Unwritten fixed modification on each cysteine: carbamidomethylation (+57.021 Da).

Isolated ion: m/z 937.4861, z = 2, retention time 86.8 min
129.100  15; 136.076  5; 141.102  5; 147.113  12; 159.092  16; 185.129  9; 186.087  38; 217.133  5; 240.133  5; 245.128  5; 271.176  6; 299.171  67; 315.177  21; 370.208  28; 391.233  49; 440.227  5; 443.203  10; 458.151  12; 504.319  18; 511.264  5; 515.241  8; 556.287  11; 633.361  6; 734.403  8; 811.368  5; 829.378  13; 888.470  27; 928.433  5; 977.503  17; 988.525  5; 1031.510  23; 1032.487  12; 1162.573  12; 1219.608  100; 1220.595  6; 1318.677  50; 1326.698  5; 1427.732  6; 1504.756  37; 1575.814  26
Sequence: NAIAWVGGQGWTELPFK, probability 99%
Elemental formula: C89H128N22O23
Theoretical neutral mass: 1872.9523 Da
Error: +2.9 ppm
Intensity explained: 67%
Backbone bonds with an ion: 11 of 16
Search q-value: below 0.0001
Protein's organism: Sordaria macrospora
Order not fixed by the main ion series: N1-A2, G7-Q9, G10-W11, P15-F16
Peaks accounted for:
ion	m/z
y11	1219.608
b3	299.171
y12	1318.677
y3	391.233
b2	186.087
y13	1504.756
b4	370.208
y4	504.319
y8	977.503
W immonium	159.092
y1	147.113
b5	556.287
AI internal	185.129
y6	734.403
y5	633.361
a3	271.176
PF-CO internal	217.133
PF internal	245.128

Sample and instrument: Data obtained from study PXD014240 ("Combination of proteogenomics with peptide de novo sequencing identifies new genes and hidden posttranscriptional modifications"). Sample species: Sordaria macrospora. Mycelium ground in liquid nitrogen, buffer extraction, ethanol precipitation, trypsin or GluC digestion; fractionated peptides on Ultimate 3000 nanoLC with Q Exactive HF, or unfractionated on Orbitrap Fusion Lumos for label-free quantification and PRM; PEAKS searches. Experimental condition: strain: R19027 (wild type); genotype: wild type; genome: PRJNA391581; material: mycelium; time: 7 days; medium: BMM liquid medium; method: trypsin digestion, pH 8. Peptides were produced with trypsin as the protease.